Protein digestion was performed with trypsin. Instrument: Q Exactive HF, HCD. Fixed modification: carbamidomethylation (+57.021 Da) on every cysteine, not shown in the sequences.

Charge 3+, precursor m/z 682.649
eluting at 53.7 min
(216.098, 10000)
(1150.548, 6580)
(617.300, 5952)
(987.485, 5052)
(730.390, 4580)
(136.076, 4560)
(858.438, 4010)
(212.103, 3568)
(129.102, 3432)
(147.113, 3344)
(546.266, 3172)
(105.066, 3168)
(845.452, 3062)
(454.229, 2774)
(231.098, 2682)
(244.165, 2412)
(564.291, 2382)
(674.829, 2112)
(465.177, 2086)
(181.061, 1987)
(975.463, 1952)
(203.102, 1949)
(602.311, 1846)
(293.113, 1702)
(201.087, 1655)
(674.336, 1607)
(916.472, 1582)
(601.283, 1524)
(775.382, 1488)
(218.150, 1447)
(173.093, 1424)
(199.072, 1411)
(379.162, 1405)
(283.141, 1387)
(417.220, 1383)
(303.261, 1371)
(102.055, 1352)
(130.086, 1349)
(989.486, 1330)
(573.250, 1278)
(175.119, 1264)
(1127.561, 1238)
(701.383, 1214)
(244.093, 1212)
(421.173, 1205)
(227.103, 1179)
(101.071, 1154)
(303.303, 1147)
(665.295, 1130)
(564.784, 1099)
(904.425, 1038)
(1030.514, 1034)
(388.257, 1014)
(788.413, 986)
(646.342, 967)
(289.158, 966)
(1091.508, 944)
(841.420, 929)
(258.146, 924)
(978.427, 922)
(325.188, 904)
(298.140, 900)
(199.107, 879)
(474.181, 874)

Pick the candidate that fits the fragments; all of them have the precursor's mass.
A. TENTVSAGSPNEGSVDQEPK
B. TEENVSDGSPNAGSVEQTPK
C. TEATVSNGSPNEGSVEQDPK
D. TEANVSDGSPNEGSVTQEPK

B, sequence TEENVSDGSPNAGSVEQTPK. Matched b and y ions stand at 3 for A, 12 for B, 3 for C and 7 for D.

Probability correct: 0.99
Peak identities: imm. Q (101.071), imm. E (102.055), y1-H2O (129.102), y1-NH3 (130.086), y1 (147.113), a2 (203.102), internal AGS (216.098), b2 (231.098), y2 (244.165), internal PNA (283.141), b4 (474.181), y11(2+) (564.291), b5 (573.250), y5 (602.311), y6 (701.383), y7 (788.413), y9 (916.472), y10 (1030.514), y11 (1127.561)